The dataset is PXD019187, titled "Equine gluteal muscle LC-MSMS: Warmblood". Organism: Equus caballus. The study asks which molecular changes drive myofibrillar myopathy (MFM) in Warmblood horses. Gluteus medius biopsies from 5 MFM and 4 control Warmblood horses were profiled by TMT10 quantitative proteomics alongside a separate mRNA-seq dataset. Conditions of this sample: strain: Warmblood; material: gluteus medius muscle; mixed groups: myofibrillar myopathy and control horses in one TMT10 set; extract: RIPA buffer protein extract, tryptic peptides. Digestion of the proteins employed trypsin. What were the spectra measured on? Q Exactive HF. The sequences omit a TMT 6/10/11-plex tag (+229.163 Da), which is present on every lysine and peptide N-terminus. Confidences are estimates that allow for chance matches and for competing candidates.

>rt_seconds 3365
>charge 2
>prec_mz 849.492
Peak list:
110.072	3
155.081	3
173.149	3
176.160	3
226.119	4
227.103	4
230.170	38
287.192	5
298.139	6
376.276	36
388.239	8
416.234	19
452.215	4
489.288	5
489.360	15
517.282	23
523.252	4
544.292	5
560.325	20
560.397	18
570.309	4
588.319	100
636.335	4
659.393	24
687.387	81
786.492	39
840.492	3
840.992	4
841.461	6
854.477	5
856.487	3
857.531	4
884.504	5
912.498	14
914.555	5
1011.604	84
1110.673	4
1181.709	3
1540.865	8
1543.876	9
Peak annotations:
y1: 376.276
y2: 489.360
y3: 560.397
y5: 786.492
y6: 857.531
y7: 914.555
y8: 1011.604
y9: 1110.673
y10: 1181.709
b1: 287.192
b2: 416.234
b3: 517.282
b4: 588.319
b5: 687.387
b7: 841.461
b8: 912.498
b4-H2O: 570.309
a2: 388.239
a3: 489.288
a4: 560.325
a5: 659.393
a8: 884.504
precursor-H2O++: 840.492
internal PG: 155.081
internal PGA: 226.119
internal PE: 227.103
internal APE: 298.139
internal PGAPE: 452.215
internal PGAPEA: 523.252
cleaved tag: 230.170
precursor-H2O++ isotope: 840.992
Likeliest peptide: GETAVPGAPEALK [near certain]
Chemical formula: C70[13C]8H130N16[15N]2O23 | Monoisotopic mass: 1696.9765 Da | Matched intensity: 93% | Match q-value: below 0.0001 | Organism: Equus caballus